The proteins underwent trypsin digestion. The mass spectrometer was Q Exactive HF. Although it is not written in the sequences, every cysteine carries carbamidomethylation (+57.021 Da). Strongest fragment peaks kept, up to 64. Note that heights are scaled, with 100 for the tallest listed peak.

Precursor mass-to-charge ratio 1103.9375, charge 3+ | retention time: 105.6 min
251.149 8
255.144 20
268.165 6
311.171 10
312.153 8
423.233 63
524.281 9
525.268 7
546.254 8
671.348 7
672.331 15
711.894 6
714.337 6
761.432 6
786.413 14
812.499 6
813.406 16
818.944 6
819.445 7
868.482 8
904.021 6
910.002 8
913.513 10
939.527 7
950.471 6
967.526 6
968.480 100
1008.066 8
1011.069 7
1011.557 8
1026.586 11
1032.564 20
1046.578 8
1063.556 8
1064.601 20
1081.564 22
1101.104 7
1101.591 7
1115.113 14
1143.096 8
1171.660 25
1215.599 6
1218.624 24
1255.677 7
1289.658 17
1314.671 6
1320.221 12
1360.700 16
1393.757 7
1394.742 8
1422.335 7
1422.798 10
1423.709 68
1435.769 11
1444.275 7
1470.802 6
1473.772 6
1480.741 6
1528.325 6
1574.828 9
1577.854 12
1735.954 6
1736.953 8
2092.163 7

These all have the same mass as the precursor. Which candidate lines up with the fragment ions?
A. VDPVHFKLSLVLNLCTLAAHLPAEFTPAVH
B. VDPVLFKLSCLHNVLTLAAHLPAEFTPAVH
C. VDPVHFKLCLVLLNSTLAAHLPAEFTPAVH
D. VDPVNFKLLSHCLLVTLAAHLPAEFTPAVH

The answer is D. Per candidate, the matched b and y ions number 25 for A, 25 for B, 25 for C and 29 for D.

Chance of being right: 0.99
What each peak is:
968.480: y9
423.233: y4
1171.660: b21++
1218.624: y11
1081.564: y10
255.144: y2
1032.564: y28+++
1289.658: y12
1360.700: y13
672.331: b6
1115.113: b20++
1577.854: b29++
1320.221: b24++
1435.769: b26-NH3++
1026.586: b9
311.171: internal PVN
913.513: b8
1574.828: y15
524.281: y5
546.254: internal PAEFT
251.149: internal HL
312.153: b3
910.002: b16-H2O++
1063.556: y10-H2O
1046.578: b19++
868.482: b15++
1736.953: b15 M+1
1393.757: b25++
2092.163: b19
1444.275: b26++
525.268: b5
1011.069: b18++
671.348: y6
819.445: b14++ M+1
1735.954: b15
1473.772: y14
268.165: internal PAV
1528.325: b28++
950.471: y9-H2O
818.944: b14++